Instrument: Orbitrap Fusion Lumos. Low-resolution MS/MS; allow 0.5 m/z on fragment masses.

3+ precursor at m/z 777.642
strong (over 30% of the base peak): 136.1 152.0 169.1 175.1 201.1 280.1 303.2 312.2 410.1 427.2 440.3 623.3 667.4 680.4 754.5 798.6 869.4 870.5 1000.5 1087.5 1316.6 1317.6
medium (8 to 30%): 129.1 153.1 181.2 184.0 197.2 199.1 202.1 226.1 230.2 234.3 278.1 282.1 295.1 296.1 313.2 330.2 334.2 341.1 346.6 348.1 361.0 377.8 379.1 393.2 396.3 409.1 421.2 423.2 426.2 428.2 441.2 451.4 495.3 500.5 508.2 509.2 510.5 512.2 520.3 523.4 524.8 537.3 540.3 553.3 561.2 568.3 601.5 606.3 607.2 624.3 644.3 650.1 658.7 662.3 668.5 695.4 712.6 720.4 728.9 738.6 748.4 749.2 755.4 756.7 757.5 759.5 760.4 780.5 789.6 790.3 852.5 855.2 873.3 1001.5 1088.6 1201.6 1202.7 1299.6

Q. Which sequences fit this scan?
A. NS[Phospho]QDIT[Phospho]PVDNSMDSNIHQR, confident, 99%

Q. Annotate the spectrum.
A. [(175.1, "y1"), (184.0, "b2-H3PO4"), (282.1, "b2"), (303.2, "y2"), (312.2, "b3-H3PO4"), (334.2, "y5(2+)"), (410.1, "b3"), (423.2, "y3-NH3"), (427.2, "b4-H3PO4"), (428.2, "b4-H3PO4 13C"), (440.3, "y3"), (441.2, "y3 13C"), (540.3, "b5-H3PO4"), (553.3, "y4"), (601.5, "y10(2+)"), (658.7, "y11(2+)"), (667.4, "y5"), (668.5, "y5 13C"), (754.5, "y6"), (755.4, "y6 13C"), (780.5, "b13-H2O(2+)"), (798.6, "y14-H3PO4(2+)"), (869.4, "y7"), (870.5, "y7 13C"), (1000.5, "y8"), (1001.5, "y8 13C"), (1087.5, "y9"), (1088.6, "y9 13C"), (1201.6, "y10"), (1202.7, "y10 13C"), (1299.6, "y11-NH3"), (1316.6, "y11"), (1317.6, "y11 13C")]

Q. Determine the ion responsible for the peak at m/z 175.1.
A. Peak at m/z 175.1, assigned y1: the last residue (R), charge 1+.

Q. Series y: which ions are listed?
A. y1, y2, y3, y4, y5, y6, y7, y8, y9, y10 and y11.

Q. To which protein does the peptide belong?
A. Neogenin (Neo1, P97798), residues 1224 to 1242.